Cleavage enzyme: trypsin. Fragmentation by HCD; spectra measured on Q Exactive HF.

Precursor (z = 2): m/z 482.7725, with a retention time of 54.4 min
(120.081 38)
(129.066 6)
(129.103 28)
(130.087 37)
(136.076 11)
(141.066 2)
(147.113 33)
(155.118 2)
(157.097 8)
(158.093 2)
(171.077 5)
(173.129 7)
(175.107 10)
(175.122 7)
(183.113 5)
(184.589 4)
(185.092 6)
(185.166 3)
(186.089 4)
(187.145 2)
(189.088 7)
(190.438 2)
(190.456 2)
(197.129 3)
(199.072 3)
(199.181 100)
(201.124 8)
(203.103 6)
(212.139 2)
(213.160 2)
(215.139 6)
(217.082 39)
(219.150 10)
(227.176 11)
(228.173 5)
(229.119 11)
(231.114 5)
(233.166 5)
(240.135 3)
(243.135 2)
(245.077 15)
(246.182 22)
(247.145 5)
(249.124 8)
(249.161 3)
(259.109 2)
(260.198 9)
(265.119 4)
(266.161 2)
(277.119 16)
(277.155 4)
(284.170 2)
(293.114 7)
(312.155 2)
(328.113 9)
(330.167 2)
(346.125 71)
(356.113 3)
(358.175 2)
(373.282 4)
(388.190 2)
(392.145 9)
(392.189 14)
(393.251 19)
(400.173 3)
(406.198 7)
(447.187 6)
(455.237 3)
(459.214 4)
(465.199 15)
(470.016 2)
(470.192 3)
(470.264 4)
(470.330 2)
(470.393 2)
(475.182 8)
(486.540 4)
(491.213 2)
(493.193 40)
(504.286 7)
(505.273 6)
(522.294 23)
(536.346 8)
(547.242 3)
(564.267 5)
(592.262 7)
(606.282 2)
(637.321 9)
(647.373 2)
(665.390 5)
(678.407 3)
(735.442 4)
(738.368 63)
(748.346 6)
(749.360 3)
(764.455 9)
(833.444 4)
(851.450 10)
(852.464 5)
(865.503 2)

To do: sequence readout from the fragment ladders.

Precursor m/z = 482.7725, charge = 2+, neutral mass = 963.530 Da.

From a start of water plus a proton (19.018), the y ions read from the C-terminal end:
y1 147.113: +128.095 = K
y2 246.182: +99.069 = V
y3 393.251: +147.069 = F
y4 522.294: +129.043 = E
y5 637.321: +115.027 = D
y6 738.368: +101.047 = T
y7 851.450: +113.082 = L/I
How far from the last y ion to MH+? 113.09 = L/I

It matches LITDEFVK, which is 963.528 Da by calculation. Note that the steps do not separate L from I.

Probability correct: 0.99
Fragment matches:
imm F 120.08
y1-H2O 129.10
y1-NH3 130.09
y1 147.11
a2 199.18
b2 227.18
y2-H2O 228.17
y2 246.18
int(ITD-H2O) 312.16
int(TDE-H2O) 328.11
int(ITD) 330.17
int(TDE) 346.13
int(DEF) 392.15
y3 393.25
int(DEFV) 491.21
int(TDEF) 493.19
y4-H2O 504.29
y4 522.29
y5 637.32
y6 738.37
y7-H2O 833.44
y7 851.45